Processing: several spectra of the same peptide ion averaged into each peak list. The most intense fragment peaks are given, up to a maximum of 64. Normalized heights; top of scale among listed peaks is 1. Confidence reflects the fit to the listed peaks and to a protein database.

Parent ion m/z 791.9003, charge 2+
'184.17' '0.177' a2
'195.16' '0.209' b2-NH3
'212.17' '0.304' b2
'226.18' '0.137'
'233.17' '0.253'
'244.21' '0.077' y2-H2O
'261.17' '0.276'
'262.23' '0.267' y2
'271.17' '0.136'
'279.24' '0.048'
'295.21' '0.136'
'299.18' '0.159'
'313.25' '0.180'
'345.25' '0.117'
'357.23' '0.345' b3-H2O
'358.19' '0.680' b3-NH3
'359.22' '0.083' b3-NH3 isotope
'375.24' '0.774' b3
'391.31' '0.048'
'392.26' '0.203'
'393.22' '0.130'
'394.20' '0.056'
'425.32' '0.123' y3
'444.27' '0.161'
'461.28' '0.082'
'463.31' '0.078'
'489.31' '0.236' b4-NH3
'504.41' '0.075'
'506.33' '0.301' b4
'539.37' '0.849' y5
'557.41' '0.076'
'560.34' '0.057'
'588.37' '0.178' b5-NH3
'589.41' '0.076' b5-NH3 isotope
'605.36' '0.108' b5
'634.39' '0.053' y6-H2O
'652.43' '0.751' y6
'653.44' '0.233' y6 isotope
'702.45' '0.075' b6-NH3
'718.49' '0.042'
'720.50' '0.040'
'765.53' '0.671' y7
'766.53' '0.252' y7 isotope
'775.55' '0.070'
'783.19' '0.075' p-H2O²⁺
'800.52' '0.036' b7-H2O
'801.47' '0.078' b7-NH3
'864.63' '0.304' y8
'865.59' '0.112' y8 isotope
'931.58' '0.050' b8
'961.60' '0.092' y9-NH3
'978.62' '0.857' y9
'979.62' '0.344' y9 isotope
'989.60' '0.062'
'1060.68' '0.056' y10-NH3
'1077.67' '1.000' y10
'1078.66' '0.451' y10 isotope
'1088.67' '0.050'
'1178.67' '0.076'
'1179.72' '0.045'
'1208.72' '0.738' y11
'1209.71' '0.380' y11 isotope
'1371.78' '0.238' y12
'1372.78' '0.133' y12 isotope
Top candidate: NPYMVNVILGGYDK (very high)
Mods: none | Chemical formula: C72H111N17O21S | Calculated mass: 1581.7861 Da | Intensity explained: 81% | Bond coverage: 10 of 13 | Residues whose order the peaks leave open: N1-P2, D13-K14

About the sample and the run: The analysed material came from Zea mays. Precursor fragmentation: HCD. The fragment scans are low resolution (about ±0.5 m/z).